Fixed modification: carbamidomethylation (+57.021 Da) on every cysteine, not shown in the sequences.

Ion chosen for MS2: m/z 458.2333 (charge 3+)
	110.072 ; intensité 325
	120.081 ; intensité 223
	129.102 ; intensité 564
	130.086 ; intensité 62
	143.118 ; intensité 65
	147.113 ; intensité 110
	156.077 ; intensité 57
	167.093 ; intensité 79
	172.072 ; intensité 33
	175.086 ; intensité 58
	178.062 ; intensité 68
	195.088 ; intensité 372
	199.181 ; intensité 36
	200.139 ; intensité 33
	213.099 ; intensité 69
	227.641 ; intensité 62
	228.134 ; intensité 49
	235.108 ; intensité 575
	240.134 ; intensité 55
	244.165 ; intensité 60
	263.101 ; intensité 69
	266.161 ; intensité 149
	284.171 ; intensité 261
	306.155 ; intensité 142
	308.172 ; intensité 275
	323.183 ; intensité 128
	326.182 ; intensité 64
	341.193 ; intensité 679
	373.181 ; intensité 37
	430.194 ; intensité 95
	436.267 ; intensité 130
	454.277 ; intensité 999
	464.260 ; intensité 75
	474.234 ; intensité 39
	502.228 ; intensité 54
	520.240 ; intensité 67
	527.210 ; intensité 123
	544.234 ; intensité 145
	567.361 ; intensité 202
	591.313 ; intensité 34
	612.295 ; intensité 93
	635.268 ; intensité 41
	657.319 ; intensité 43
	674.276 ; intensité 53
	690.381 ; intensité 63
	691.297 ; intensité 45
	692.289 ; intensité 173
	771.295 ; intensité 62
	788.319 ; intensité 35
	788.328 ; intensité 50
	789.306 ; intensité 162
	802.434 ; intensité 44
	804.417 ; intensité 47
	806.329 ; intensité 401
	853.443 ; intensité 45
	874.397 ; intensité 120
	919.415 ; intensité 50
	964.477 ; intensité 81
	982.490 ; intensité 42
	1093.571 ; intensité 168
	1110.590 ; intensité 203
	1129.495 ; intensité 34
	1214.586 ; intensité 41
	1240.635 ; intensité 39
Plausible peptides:
#1 DFKEDGNILGHK 99%
Chemical formula: C60H93N17O20
Precursor mass error: -0.2 ppm
Bond coverage: 10 of 11
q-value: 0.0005
Protein match: Green fluorescent protein (GFP, P42212)
Residues: 129-140
Protein's organism: Aequorea victoria
Precursor neutral mass: 1371.678 Da
Peptide ends: one end was not made by the enzyme
Stretches of unproven order: D1-F2
Explained peaks: 110.072 (imm H); 120.081 (imm F); 129.102 (y(1)-H2O); 130.086 (y(1)-NH3); 147.113 (y(1)); 167.093 (int. GH-CO); 172.072 (int. GN); 195.088 (int. GH); 200.139 (int. NI-CO); 227.641 (y(4)++); 228.134 (int. NI); 235.108 (a(2)); 263.101 (b(2)); 266.161 (y(2)-H2O); 284.171 (y(2)); 308.172 (int. LGH); 323.183 (y(3)-H2O); 341.193 (y(3)); 430.194 (int. KEDG); 436.267 (y(4)-H2O); 454.277 (y(4)); 502.228 (b(4)-H2O); 520.240 (b(4)); 567.361 (y(5)); 635.268 (b(5)); 674.276 (b(6)-H2O); 692.289 (b(6)); 788.319 (b(7)-H2O); 789.306 (b(7)-NH3); 806.329 (b(7)); 919.415 (b(8)); 964.477 (y(9)-H2O); 982.490 (y(9)); 1093.571 (y(10)-NH3); 1110.590 (y(10)); 1240.635 (y(11)-NH3)

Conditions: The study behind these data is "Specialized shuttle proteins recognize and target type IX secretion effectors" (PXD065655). Derived from Flavobacterium johnsoniae. Experimental condition: strain: CJ1827 (streptomycin-resistant derivative of ATCC 17061); material: cell lysate; medium: Casitone Yeast Extract (CYE); extract: anti-GFP co-immunoprecipitation after DSSO cross-linking. Peptides were generated by digestion with trypsin. The data come from Q Exactive Plus. Fragments with a clear isotope pattern were recalculated as singly charged ions.